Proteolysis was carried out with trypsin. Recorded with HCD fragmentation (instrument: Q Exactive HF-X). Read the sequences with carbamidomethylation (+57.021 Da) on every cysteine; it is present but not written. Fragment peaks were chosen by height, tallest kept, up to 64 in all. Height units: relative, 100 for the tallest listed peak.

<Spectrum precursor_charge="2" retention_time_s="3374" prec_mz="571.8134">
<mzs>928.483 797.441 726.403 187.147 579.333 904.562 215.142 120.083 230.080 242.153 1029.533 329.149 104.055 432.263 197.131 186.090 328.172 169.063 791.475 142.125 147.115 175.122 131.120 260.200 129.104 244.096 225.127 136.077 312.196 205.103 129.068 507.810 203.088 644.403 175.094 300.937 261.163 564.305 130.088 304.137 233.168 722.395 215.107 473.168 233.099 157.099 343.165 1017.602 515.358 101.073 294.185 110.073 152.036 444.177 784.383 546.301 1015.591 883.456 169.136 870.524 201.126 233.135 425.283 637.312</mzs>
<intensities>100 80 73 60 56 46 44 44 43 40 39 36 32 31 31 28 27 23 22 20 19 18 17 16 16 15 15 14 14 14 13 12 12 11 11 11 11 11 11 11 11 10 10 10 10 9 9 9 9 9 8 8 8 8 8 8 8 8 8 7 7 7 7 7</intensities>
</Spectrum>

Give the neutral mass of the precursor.
1141.612 Da, i.e. (m/z − 1.00728) × 2.

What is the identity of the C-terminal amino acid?
Arginine, R.

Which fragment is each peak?
175.122 (y1) | 432.263 (y4) | 579.333 (y5) | 726.403 (y6) | 797.441 (y7) | 928.483 (y8) | 1029.533 (y9) | 215.142 (b2) | 197.131 (b2-H2O) | 328.172 (b3-H2O) | 187.147 (a2) | 175.094 (MA-CO internal) | 201.126 (TV internal) | 203.088 (MA internal) | 205.103 (TM-CO internal) | 233.099 (TM internal) | 304.137 (TMA internal) | 104.055 (immonium M) | 120.083 (immonium F)

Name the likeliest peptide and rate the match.
ITMAFFGTVR
Confidence: 99%

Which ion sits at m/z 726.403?
Identity of m/z 726.403: y6 - the last 6 residues (FFGTVR), charge 1+.

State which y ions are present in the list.
y1, y4, y5, y6, y7, y8 and y9.

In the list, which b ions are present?
b2.